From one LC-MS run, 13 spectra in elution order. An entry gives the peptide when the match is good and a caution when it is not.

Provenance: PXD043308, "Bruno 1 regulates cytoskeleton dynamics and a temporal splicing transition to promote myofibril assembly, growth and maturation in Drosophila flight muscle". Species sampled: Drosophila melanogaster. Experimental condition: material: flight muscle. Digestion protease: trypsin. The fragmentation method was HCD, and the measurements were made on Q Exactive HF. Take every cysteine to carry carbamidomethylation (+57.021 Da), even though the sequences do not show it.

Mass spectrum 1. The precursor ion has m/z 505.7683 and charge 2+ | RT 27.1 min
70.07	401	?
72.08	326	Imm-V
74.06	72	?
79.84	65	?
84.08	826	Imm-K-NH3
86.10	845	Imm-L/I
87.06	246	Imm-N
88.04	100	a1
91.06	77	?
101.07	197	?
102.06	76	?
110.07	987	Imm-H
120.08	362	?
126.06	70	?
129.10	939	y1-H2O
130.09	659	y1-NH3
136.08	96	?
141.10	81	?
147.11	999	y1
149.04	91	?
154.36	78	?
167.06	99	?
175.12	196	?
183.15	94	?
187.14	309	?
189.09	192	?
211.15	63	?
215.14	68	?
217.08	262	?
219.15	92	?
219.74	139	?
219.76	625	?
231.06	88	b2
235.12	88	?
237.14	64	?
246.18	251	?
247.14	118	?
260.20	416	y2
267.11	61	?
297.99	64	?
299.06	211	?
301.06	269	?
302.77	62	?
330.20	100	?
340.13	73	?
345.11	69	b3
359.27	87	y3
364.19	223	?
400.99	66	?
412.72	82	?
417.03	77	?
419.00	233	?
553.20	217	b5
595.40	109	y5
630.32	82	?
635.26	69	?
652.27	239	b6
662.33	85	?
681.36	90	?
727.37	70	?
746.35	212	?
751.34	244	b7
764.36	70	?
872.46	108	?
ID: DDNAHVVLK
ID confidence: firm
Could also be: none found
Backbone bonds with an ion: 7 of 8

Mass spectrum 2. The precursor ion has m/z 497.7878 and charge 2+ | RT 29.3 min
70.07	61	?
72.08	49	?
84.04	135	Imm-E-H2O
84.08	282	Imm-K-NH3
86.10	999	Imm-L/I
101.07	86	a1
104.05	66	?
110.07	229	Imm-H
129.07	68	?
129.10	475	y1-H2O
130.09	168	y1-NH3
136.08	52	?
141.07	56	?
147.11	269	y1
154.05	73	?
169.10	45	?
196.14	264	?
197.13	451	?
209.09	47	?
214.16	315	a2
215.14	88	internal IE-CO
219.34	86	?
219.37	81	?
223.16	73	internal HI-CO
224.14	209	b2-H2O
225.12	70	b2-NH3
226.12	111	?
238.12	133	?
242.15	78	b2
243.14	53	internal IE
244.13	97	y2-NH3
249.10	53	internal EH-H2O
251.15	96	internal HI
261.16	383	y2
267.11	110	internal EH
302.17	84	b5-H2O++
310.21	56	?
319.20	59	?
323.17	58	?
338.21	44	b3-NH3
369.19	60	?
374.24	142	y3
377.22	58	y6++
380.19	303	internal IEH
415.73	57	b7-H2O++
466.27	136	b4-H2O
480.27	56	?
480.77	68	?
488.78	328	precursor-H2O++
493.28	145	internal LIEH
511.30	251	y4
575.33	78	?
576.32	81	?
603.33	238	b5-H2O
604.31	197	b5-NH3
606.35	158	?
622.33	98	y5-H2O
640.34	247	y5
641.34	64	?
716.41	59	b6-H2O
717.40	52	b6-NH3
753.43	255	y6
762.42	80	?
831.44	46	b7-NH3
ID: QLIEHINK
ID confidence: firm
Could also be: none found
Backbone bonds with an ion: 6 of 7

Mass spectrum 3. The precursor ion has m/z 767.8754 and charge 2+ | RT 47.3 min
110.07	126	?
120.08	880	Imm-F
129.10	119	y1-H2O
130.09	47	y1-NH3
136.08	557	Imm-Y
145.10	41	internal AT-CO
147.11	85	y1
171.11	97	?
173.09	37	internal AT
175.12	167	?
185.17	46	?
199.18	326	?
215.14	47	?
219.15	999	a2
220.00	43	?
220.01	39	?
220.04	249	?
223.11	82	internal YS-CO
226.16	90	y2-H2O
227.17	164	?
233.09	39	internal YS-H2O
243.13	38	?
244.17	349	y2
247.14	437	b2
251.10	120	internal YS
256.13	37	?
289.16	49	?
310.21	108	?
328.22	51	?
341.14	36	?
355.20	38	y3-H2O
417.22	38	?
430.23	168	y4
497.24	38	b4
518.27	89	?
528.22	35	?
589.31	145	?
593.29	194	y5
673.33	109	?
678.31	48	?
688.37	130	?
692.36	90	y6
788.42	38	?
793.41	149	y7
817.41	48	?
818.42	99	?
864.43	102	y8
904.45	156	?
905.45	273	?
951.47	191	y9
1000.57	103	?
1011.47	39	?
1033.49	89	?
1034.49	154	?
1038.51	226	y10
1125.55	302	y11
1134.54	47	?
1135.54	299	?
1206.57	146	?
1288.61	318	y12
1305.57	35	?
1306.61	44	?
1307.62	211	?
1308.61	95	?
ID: FVYSSSATVYGEPK
ID confidence: firm
Could also be: none found
Backbone bonds with an ion: 11 of 13
Species: Drosophila melanogaster
Apparently also in the isolation window: LLTATESEVATQNR (2+), giving y1 175.12, b2 227.17, b3 328.22, y3 417.22, y4 518.27, y5 589.31, y6 688.37, y7 817.41, y8 904.45, y9 1033.49, y10 1134.54

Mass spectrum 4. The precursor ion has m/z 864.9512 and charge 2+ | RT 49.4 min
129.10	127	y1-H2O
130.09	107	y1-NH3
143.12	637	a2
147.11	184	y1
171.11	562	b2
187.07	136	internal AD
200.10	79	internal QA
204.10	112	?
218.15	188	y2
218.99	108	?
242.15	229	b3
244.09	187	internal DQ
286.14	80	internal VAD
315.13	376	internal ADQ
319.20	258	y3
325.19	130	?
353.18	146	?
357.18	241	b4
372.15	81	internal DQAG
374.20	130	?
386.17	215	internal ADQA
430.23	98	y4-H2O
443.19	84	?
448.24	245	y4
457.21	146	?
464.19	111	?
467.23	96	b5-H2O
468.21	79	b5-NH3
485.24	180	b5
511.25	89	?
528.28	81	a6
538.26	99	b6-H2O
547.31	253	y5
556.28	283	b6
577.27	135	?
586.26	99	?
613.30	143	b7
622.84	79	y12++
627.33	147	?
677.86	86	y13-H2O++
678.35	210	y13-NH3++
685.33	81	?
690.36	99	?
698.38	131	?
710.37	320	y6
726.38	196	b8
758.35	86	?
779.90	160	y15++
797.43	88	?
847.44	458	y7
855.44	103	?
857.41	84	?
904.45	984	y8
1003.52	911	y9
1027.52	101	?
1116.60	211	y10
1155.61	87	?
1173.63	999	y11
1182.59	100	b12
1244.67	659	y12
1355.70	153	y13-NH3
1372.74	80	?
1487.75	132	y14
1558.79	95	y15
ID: AVADQAGIVGHYVETAK
ID confidence: firm
Could also be: none found
Backbone bonds with an ion: 15 of 16
Species: Drosophila melanogaster

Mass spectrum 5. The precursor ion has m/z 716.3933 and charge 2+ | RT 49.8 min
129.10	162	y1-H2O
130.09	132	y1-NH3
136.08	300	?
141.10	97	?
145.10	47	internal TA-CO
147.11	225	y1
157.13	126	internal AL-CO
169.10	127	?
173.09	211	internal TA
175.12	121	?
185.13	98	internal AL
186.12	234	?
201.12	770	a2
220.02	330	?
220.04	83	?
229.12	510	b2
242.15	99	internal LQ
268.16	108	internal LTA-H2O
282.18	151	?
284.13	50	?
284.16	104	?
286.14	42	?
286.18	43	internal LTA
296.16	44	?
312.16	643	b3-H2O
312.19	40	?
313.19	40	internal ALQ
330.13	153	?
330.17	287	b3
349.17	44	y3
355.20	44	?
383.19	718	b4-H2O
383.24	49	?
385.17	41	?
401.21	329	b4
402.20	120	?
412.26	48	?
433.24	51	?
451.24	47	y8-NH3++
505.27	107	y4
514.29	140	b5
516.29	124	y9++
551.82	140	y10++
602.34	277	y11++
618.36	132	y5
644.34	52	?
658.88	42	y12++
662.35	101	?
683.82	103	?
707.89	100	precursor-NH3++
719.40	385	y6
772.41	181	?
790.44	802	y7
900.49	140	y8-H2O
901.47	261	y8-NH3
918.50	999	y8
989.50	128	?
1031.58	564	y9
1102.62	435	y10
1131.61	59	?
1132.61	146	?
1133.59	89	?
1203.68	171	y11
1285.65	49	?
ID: DLTALQATIRSDK
ID confidence: firm
Could also be: none found
Backbone bonds with an ion: 11 of 12
Species: Drosophila melanogaster

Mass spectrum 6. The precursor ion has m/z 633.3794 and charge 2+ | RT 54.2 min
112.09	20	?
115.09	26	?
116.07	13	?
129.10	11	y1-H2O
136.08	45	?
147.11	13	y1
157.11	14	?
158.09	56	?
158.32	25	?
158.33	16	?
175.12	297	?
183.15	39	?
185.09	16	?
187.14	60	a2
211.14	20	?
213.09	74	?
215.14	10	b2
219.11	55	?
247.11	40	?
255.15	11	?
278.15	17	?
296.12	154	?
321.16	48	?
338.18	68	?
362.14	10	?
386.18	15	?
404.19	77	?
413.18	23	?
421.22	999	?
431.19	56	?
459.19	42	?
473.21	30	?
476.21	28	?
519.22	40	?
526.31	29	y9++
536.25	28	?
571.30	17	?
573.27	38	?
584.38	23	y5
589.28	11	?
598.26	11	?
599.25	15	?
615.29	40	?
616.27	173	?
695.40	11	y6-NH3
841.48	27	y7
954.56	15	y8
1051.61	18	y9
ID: TIPLEQPNLLK
ID confidence: good
Could also be: none found
Backbone bonds with an ion: 5 of 10

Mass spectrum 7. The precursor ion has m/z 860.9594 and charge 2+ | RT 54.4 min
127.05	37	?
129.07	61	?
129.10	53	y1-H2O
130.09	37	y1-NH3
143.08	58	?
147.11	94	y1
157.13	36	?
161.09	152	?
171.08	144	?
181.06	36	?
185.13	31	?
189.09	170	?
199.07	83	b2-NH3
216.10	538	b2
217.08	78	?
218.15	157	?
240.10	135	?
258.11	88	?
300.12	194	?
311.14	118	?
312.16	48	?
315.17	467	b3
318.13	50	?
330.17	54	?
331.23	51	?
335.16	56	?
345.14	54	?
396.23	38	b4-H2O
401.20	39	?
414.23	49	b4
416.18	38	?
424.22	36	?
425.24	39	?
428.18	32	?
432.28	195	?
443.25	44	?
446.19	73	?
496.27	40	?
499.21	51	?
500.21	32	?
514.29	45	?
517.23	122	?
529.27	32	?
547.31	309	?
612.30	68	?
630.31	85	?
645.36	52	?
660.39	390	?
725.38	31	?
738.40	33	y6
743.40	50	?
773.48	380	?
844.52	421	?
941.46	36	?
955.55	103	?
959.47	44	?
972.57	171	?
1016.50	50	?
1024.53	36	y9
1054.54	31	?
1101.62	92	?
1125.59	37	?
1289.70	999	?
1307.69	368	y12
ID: SQVVPSVANTYSVEIK
ID confidence: good
Could also be: none found
Backbone bonds with an ion: 6 of 15
Species: Drosophila melanogaster

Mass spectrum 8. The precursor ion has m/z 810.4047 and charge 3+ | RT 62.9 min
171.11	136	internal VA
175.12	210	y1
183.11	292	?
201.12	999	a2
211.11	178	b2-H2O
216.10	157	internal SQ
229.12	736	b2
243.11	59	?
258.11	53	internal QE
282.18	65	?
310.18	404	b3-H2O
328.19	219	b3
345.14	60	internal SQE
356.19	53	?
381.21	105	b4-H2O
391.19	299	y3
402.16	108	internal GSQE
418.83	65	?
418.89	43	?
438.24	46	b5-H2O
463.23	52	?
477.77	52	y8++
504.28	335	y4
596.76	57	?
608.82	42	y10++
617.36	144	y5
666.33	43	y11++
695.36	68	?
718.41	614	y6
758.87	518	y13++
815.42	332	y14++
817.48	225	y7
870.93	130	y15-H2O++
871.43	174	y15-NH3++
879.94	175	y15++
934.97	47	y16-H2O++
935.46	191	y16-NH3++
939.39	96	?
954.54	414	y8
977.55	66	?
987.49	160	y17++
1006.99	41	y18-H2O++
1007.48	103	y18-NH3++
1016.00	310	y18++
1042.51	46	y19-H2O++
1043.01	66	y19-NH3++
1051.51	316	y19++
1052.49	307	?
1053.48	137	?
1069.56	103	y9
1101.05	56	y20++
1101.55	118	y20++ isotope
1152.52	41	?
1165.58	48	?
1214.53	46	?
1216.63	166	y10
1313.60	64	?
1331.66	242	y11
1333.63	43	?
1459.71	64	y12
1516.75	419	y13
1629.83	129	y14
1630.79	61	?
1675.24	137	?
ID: EVVAGSQELGQDFDHVTLLSER
ID confidence: firm
Could also be: none found
Backbone bonds with an ion: 18 of 21

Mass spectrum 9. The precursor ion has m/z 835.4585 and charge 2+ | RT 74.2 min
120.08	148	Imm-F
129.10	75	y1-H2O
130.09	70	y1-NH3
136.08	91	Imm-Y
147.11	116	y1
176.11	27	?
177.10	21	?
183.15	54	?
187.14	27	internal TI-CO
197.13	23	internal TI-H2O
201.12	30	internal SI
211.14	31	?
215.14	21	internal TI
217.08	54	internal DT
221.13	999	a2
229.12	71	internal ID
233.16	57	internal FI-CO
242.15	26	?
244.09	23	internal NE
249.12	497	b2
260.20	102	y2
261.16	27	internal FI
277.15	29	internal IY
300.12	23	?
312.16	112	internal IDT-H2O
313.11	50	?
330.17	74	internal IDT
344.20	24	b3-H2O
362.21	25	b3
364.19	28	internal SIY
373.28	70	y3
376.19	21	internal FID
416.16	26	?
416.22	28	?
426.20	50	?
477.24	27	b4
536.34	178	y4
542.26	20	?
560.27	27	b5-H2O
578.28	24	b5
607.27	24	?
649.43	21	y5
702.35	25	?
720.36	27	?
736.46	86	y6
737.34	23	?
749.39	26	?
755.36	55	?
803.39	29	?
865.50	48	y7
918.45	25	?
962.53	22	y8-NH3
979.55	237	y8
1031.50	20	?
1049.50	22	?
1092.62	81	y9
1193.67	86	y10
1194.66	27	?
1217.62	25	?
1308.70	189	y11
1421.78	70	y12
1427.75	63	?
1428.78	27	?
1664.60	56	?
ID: TFIDTINESIYIIK
ID confidence: firm
Could also be: none found
Backbone bonds with an ion: 12 of 13
Species: Drosophila melanogaster

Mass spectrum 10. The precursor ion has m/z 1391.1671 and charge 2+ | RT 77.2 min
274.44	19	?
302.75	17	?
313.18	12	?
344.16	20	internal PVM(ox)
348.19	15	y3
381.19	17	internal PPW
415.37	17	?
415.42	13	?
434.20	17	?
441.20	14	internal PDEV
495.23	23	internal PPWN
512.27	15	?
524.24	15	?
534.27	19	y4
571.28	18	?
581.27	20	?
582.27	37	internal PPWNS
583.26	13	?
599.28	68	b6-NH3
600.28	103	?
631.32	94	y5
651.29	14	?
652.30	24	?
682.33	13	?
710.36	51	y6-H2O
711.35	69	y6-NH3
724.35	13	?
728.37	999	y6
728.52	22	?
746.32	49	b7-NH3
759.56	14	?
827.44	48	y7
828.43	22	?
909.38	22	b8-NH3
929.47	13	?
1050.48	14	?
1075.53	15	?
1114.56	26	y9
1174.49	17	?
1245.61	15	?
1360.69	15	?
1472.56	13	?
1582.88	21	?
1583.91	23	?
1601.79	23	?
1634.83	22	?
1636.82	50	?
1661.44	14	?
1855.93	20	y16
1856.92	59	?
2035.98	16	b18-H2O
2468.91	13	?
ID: QFSGPVM(ox)YPDEVTSLWTVPPWNSK
ID confidence: good
Could also be: none found
Backbone bonds with an ion: 7 of 23
Species: Drosophila melanogaster

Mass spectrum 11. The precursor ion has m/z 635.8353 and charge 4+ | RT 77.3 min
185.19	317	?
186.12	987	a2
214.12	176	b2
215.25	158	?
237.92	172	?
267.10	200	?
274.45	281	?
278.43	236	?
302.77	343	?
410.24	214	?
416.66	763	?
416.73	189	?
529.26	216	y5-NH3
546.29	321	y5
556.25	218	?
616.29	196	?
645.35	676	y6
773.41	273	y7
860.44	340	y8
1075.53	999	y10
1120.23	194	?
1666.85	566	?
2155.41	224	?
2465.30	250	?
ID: NVLEADALLGAIDGISQSQVQEAAK
ID confidence: good
Could also be: none found
Backbone bonds with an ion: 6 of 24
Species: Drosophila melanogaster

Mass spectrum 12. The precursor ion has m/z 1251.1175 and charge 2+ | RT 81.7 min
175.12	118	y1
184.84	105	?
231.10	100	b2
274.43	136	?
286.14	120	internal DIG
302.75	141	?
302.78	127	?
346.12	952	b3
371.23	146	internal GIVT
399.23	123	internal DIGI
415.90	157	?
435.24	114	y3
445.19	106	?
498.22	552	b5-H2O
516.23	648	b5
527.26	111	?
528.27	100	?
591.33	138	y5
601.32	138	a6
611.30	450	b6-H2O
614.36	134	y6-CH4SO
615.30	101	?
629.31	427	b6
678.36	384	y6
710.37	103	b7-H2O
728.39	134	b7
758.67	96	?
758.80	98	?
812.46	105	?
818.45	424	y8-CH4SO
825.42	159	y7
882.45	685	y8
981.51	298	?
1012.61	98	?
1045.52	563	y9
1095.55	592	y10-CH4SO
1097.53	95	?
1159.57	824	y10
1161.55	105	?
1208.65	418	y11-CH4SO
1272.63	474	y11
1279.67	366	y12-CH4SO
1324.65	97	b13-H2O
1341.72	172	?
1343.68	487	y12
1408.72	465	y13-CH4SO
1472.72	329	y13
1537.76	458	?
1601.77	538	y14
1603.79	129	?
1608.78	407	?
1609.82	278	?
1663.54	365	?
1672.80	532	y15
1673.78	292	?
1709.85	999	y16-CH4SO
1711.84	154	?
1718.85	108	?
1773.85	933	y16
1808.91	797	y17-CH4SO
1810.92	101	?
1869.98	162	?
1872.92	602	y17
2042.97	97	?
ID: TEDIGIVTAEEALNYGFSGVM(ox)LR
ID confidence: firm
Could also be: none found
Backbone bonds with an ion: 18 of 22
Species: Drosophila melanogaster

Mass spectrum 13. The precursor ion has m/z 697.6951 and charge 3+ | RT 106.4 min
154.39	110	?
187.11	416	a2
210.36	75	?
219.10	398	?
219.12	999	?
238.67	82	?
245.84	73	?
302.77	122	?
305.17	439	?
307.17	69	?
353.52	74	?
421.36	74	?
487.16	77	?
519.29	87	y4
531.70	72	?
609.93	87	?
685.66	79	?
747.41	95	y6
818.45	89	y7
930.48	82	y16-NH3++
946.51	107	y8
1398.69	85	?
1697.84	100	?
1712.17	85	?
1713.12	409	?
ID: DVDDIFLEVVQAIDCVLK
ID confidence: tentative
Could also be: none found